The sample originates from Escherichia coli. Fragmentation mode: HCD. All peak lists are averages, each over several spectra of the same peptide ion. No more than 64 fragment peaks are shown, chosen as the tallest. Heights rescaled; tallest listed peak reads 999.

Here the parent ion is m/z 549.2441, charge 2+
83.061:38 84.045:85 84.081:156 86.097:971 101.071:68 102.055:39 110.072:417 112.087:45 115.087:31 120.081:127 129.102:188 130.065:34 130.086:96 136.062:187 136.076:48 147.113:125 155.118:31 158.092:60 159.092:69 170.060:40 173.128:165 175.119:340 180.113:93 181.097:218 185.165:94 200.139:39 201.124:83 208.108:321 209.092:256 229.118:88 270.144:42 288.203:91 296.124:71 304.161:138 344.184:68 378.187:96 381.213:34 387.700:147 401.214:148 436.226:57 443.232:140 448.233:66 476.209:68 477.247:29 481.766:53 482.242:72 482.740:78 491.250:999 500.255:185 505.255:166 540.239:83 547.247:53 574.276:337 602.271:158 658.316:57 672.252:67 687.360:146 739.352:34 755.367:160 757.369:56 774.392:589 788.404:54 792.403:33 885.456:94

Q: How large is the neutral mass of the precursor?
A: 1096.474 Da, from (m/z − 1.00728) × 2.

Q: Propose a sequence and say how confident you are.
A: QPSLS[Phospho]GC[Carbamidomethyl]LR (very high, 99%)

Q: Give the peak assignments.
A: 84.045 imm. Q-17, 86.097 imm. L/I, 101.071 a1, 112.087 imm. R-17, 158.092 y1-17, 173.128 internal SL-28, 175.119 y1, 201.124 internal SL, 208.108 b2-18, 209.092 b2-17, 288.203 y2, 296.124 b3-17, 344.184 y6-98^2+, 387.700 y7-98^2+, 436.226 y8-98^2+, 448.233 y3, 476.209 y8-18^2+, 500.255 precursor-98^2+, 505.255 y4, 540.239 precursor-18^2+, 574.276 y5-98, 672.252 y5, 687.360 y6-98, 774.392 y7-98

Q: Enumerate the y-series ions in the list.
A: y1, y2, y3, y4 and y5.

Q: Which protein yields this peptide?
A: Histidinol-phosphate aminotransferase (hisC, P06986), residues 327 to 335.

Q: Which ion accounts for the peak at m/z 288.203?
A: At m/z 288.203: y2, corresponding to the last 2 residues (LR), charge 1+.